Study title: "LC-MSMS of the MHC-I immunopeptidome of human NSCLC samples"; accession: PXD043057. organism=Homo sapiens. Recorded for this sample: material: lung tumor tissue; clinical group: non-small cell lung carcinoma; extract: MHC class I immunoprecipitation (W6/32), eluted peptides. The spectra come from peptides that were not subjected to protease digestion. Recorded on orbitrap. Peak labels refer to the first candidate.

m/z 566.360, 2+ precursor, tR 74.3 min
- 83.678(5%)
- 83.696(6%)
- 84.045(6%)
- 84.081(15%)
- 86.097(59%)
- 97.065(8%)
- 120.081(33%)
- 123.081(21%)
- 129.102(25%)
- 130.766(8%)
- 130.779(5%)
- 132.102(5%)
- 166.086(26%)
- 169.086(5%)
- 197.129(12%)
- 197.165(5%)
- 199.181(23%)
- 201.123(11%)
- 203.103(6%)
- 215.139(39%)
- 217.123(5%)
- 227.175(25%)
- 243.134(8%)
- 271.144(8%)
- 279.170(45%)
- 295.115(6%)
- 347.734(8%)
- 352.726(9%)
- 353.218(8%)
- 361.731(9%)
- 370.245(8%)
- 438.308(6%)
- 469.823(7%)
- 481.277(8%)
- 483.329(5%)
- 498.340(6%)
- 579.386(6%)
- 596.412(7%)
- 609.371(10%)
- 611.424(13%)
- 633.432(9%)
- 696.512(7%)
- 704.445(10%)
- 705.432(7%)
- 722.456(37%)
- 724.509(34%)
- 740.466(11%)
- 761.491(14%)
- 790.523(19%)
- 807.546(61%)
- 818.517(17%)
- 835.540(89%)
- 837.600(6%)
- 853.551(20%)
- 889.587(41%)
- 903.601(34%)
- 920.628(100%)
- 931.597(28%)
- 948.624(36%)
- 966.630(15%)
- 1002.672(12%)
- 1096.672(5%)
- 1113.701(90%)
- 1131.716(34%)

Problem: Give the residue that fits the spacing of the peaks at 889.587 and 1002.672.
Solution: Gap of 113.085 observed, consistent with residue mass 113.084 for leucine or isoleucine (L/I).

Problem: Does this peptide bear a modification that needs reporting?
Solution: The answer is no.

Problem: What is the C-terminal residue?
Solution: It is phenylalanine (F).

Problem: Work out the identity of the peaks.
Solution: 166.086 is y1 | 279.170 is y2 | 633.432 is y5 | 761.491 is y6 | 889.587 is y7 | 1002.672 is y8 | 243.134 is b2 | 740.466 is b6 | 853.551 is b7 | 966.630 is b8 | 353.218 is b3-H2O | 481.277 is b4-H2O | 609.371 is b5-H2O | 722.456 is b6-H2O | 361.731 is b6-H2O++ | 835.540 is b7-H2O | 948.624 is b8-H2O | 215.139 is a2 | 1131.716 is p | 199.181 is int(IL-CO) | 227.175 is int(IL) | 370.245 is int(LKQ) | 483.329 is int(QKIL) | 498.340 is int(LKQK) | 84.045 is immonium E-H2O | 84.081 is immonium K-NH3 | 86.097 is immonium L/I | 120.081 is immonium F

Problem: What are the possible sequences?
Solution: {"ELKQKILLF": 0.99}